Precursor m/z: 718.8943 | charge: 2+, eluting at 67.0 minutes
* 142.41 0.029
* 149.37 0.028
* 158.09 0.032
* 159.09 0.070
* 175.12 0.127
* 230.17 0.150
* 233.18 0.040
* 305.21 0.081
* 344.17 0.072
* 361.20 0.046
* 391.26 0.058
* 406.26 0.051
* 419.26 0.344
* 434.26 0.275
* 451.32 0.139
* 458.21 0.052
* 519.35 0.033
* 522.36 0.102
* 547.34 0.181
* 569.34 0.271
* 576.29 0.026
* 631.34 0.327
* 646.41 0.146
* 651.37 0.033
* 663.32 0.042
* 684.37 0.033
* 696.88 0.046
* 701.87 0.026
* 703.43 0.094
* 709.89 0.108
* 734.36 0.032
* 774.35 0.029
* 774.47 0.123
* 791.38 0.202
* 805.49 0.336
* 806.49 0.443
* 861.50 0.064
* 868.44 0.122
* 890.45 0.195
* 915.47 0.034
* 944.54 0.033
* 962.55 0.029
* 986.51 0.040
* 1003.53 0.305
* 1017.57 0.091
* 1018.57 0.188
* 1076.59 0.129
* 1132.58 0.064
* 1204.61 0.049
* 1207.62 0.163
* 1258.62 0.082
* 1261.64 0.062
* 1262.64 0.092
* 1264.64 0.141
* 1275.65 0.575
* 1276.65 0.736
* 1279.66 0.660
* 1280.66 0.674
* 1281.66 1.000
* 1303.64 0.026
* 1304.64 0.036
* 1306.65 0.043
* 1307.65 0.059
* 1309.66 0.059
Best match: (tmtpro)-EIVGASTNWR
P(correct): 99%
Modified residues: a TMTpro tag on the N-terminus | Elemental formula: C57[13C]7H102N16[15N]2O19 | Calculated mass: 1435.7744 Da | Precursor error: -0.3 ppm | Cleavages seen: 9 of 9 | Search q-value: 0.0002 | Protein match: Acyl-coenzyme A thioesterase 9, mitochondrial (ACOT9, Q9Y305) | Protein positions: 46-55 | Species: Homo sapiens | Observed mass: 1435.774 Da | Residues whose order the peaks leave open: none
Assignments: y9 at 1003.53; b1 at 434.26; y7 at 791.38; y8 at 890.45; b2 at 547.34; b3 at 646.41; b8 at 1076.59; y1 at 175.12; b5 at 774.47; p-18^2+ at 709.89; b4 at 703.43; cleaved tag at 305.21; y2-17 at 344.17; immonium W at 159.09; b6 at 861.50; y3-17 at 458.21; a1 at 406.26; y2 at 361.20; y5 at 663.32; y9-17 at 986.51; a2 at 519.35; b7-18 at 944.54; y1-17 at 158.09; y6 at 734.36; y7-17 at 774.35; b7 at 962.55; y4 at 576.29

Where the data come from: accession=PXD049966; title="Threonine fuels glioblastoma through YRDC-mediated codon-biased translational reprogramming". Sample source (organism): Homo sapiens. Cell pellets lysed in NP-40 buffer with protease and phosphatase inhibitors; 50 µg protein trypsin-digested, TMTpro labelled, fractionated, and analysed on an Orbitrap Fusion Lumos with MS2 acquisition. Recorded for this sample: strain: GSC456; material: glioblastoma stem cells; health: glioblastoma; fraction: 04. The digest was prepared with trypsin. Fragment spectra were generated by HCD and measured on Orbitrap Fusion Lumos.